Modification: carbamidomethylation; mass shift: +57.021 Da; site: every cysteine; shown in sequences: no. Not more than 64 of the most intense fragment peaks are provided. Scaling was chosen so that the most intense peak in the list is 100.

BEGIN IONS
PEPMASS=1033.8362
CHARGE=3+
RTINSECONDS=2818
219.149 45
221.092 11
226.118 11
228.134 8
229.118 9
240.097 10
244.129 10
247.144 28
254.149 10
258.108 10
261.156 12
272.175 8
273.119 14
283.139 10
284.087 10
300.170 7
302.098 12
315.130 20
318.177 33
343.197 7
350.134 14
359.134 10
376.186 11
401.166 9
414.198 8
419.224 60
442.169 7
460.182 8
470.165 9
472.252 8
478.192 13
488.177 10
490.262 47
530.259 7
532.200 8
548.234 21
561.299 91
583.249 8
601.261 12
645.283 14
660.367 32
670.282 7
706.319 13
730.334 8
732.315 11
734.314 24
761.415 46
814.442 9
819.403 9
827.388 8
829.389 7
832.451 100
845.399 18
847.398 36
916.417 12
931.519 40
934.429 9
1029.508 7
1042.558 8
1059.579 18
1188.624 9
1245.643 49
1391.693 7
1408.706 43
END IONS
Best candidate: FVEGDWISIDGSTGNIYGEQVATVAATGNK (0.99)
Modifications: none
Matched intensity: 86%
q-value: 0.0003
Precursor neutral mass: 3098.487 Da
Identified fragments: 219.149 [a2]; 221.092 [int. YG]; 228.134 [int. NI]; 229.118 [int. VE]; 240.097 [int. EQ-H2O]; 244.129 [y2-NH3]; 247.144 [b2]; 258.108 [int. EQ]; 261.156 [y2]; 272.175 [int. WI-CO]; 273.119 [int. TGN]; 284.087 [int. EGD-H2O]; 300.170 [int. WI]; 302.098 [int. EGD]; 315.130 [int. GEQ]; 318.177 [y3]; 343.197 [int. ATVA]; 350.134 [int. YGE]; 359.134 [int. GDW]; 376.186 [b3]; 401.166 [int. VEGD]; 414.198 [int. GEQV]; 419.224 [y4]; 472.252 [y5-H2O]; 478.192 [int. YGEQ]; 488.177 [int. EGDW]; 490.262 [y5]; 548.234 [b5]; 561.299 [y6]; 660.367 [y7]; 706.319 [a6]; 734.314 [b6]; 761.415 [y8]; 814.442 [y9-H2O]; 819.403 [a7]; 829.389 [b7-H2O]; 832.451 [y9]; 847.398 [b7]; 916.417 [b8-H2O]; 931.519 [y10]; 934.429 [b8]; 1029.508 [b9-H2O]; 1042.558 [y11-NH3]; 1059.579 [y11]; 1188.624 [y12]; 1245.643 [y13]; 1408.706 [y14]

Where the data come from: The protease used was trypsin. The instrument was Q Exactive, and the fragmentation method was HCD.